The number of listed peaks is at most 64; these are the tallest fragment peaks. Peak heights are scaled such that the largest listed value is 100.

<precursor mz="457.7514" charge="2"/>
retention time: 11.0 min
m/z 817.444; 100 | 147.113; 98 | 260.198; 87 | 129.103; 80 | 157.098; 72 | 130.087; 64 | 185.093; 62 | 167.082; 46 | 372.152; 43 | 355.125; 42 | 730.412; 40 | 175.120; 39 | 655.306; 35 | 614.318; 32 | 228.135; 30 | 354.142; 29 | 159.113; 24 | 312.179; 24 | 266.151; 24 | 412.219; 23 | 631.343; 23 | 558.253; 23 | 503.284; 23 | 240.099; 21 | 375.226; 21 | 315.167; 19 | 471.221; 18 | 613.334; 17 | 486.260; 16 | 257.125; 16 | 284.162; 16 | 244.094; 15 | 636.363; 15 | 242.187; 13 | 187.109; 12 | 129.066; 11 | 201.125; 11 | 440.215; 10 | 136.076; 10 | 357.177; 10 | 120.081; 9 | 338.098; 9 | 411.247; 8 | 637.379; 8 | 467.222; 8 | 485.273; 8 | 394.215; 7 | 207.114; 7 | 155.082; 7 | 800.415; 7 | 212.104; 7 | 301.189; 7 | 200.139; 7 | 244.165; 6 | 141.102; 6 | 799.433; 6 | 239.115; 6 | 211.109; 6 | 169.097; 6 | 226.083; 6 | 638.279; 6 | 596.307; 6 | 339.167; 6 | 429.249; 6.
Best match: PSVQQDIK
ID confidence: very strong, 99%
Mass error: +1.5 ppm; Cleavages seen: 7 of 7; Species: Homo sapiens; Precursor neutral mass: 913.488 Da; Peptide ends: one end was not made by the enzyme; Order not shown by the fragments: none
Marked peaks: 147.113 [y1+]; 260.198 [y2+]; 375.226 [y3+]; 503.284 [y4+]; 631.343 [y5+]; 730.412 [y6+]; 817.444 [y7+]; 185.093 [b2+]; 284.162 [b3+]; 412.219 [b4+]; 655.306 [b6+]; 129.103 [y1-H2O+]; 130.087 [y1-NH3+]; 242.187 [y2-H2O+]; 485.273 [y4-H2O+]; 486.260 [y4-NH3+]; 613.334 [y5-H2O+]; 614.318 [y5-NH3+]; 799.433 [y7-H2O+]; 800.415 [y7-NH3+]; 167.082 [b2-H2O+]; 266.151 [b3-H2O+]; 638.279 [b6-NH3+]; 157.098 [a2+]; 159.113 [internal SV-CO]; 169.097 [internal SV-H2O]; 187.109 [internal SV]; 200.139 [internal VQ-CO]; 228.135 [internal VQ]; 244.094 [internal QD]; 257.125 [internal QQ]; 315.167 [internal SVQ]; 357.177 [internal QDI]; 372.152 [internal QQD]; 471.221 [internal VQQD]

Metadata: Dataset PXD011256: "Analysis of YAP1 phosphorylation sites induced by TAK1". Source species: Homo sapiens. Sample conditions: strain: HEK293T; material: cells; genotype: Flag-YAP with HA-TAK1 overexpression; extract: anti-Flag immunoprecipitate (YAP). Proteolysis: trypsin. Instrument: LTQ Orbitrap Elite; fragmentation: HCD.